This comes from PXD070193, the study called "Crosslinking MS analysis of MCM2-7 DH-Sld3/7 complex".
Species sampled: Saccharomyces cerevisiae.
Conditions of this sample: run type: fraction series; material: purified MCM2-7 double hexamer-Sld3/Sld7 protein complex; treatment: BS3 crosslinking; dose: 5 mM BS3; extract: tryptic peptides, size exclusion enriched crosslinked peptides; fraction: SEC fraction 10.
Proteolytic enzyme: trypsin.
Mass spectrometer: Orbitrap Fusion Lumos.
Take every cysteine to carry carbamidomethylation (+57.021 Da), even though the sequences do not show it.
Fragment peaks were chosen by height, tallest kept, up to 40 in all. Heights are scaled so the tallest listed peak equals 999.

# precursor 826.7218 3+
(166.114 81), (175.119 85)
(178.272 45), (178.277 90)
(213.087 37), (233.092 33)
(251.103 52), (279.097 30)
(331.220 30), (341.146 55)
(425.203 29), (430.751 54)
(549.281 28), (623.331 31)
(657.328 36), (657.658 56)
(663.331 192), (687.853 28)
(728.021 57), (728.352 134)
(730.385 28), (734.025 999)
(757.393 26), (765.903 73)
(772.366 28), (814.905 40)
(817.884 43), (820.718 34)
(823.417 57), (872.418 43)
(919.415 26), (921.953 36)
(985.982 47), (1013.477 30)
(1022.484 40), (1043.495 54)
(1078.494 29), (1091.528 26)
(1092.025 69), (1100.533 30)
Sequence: YDPDQVDDREQQELSLSERR 0.90
Chemical formula: C101H160N32O41
Calculated mass: 2477.1419 Da
Explained intensity: 69%
Backbone bonds with an ion: 9 of 19
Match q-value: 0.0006
Protein's organism: Saccharomyces cerevisiae
Neutral mass: 2477.144 Da
Stretches of unproven order: P3-D7, Q11-E13, L14-E18
Peak labels:
(166.114 81) = y2(2+), (175.119 85) = y1
(178.272 45) = ?, (178.277 90) = ?
(213.087 37) = ?, (233.092 33) = ?
(251.103 52) = a2, (279.097 30) = b2
(331.220 30) = y2, (341.146 55) = int PDQ
(425.203 29) = ?, (430.751 54) = y7(2+)
(549.281 28) = ?, (623.331 31) = y10(2+)
(657.328 36) = ?, (657.658 56) = ?
(663.331 192) = ?, (687.853 28) = y11(2+)
(728.021 57) = ?, (728.352 134) = ?
(730.385 28) = y6-NH3, (734.025 999) = y18(3+)
(757.393 26) = y12-NH3(2+), (765.903 73) = y12(2+)
(772.366 28) = y19(3+), (814.905 40) = y13-NH3(2+)
(817.884 43) = ?, (820.718 34) = prec-H2O(3+)
(823.417 57) = y13(2+), (872.418 43) = y14-NH3(2+)
(919.415 26) = ?, (921.953 36) = y15-NH3(2+)
(985.982 47) = y16-NH3(2+), (1013.477 30) = ?
(1022.484 40) = ?, (1043.495 54) = y17-NH3(2+)
(1078.494 29) = ?, (1091.528 26) = y18-H2O(2+)
(1092.025 69) = y18-NH3(2+), (1100.533 30) = y18(2+)